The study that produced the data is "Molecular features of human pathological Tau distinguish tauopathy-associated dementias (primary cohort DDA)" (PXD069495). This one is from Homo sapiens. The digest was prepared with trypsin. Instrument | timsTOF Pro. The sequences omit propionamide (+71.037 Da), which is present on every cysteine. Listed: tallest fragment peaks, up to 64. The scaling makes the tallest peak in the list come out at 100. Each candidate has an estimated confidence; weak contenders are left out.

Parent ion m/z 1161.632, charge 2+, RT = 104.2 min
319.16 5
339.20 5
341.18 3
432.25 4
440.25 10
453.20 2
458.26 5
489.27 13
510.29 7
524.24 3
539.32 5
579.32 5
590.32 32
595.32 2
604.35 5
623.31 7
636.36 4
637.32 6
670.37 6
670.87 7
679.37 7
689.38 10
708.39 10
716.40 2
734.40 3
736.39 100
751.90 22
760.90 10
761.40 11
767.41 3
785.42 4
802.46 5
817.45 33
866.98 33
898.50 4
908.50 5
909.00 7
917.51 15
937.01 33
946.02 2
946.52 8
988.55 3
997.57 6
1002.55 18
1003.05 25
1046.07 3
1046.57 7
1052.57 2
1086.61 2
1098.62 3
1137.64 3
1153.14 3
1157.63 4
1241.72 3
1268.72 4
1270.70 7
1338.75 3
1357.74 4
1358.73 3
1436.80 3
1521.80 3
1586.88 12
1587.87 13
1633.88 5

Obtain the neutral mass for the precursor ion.
The neutral mass is 2321.249 Da, from (m/z − 1.00728) × 2.

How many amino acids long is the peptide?
22 residues in total.

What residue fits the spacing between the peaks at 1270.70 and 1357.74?
Peak-to-peak difference 87.04; matches serine (S), residue mass 87.03.

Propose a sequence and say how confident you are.
VPEPEAIPPNILSYLVTGISVN (near certain)

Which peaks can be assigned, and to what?
736.39 = b7 | 590.32 = y6 | 489.27 = y5 | 1587.87 = y15 M+1 | 1586.88 = y15 | 708.39 = a7 | 689.38 = y7 | 1270.70 = b12 | 623.31 = b6 | 637.32 = int. PEPEAI | 319.16 = y3 | 802.46 = y8 | 1633.88 = b15 | 1357.74 = b13 | 432.25 = y4 | 1157.63 = b11 | 1153.14 = precursor-NH3++ | 524.24 = int. PEPEA | 1052.57 = y10 | 453.20 = int. PEPE

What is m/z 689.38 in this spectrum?
Assignment for m/z 689.38: y7, i.e. the last 7 residues (VTGISVN), charge 1+.

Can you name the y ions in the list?
y3, y4, y5, y6, y7, y8, y10 and y15.

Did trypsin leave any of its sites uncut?
No, none.